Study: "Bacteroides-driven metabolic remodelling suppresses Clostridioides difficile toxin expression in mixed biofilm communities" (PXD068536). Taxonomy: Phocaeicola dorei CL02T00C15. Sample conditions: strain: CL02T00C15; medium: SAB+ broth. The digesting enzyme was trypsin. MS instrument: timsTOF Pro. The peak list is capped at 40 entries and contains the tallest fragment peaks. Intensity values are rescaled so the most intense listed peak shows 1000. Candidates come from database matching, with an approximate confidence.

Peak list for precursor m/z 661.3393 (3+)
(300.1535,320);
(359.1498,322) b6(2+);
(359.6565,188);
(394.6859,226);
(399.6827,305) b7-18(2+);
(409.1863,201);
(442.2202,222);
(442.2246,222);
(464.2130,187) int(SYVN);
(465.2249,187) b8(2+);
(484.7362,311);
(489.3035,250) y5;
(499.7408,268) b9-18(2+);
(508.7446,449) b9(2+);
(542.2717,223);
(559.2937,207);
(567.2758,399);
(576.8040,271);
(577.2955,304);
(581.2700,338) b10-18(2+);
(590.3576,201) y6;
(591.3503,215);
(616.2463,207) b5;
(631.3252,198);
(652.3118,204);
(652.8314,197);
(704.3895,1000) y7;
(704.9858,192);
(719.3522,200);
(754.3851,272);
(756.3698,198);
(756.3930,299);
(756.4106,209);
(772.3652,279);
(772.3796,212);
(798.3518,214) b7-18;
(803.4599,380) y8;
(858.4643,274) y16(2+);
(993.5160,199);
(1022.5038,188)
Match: EHPDHTVISYVNTTAAVK [0.99]
Modified residues: none; Molecular formula: C87H136N24O29; Precursor error: +2.8 ppm; Share of listed intensity explained: 43%; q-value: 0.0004; Protein's organism: Phocaeicola dorei; Observed mass: 1980.996 Da; Order not shown by the fragments: E1-H2, P3-H5, V7-I8, T14-K18